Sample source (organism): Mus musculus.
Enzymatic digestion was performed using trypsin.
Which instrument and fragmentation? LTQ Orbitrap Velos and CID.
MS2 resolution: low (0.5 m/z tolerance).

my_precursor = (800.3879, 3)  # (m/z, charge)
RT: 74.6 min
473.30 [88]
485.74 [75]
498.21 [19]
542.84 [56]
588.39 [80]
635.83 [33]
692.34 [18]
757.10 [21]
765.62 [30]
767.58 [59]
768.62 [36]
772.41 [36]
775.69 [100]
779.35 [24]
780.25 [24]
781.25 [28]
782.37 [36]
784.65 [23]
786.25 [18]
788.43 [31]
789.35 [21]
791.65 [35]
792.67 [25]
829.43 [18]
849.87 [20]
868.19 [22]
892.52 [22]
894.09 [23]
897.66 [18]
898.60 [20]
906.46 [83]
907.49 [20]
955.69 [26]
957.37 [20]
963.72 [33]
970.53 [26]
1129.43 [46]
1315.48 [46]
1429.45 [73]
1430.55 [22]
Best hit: C(+125.05)VGVGESDGSIWNPDGIDPK(+229.16), probability 90%
Molecular formula: C101[13C]4H160N25[15N]O36S
Monoisotopic mass: 2398.1314 Da
Protein's organism: Mus musculus
Residues the ladder does not order: C1-S10, P14-G16, P19-K20
Identified fragments: 473.30 -> y2; 485.74 -> y7²⁺; 542.84 -> y8²⁺; 588.39 -> y3; 635.83 -> y9²⁺; 692.34 -> y10²⁺; 849.87 -> b16²⁺; 906.46 -> b17²⁺; 963.72 -> b18²⁺; 970.53 -> y7; 1129.43 -> b11; 1315.48 -> b12; 1429.45 -> b13; 1430.55 -> b13+i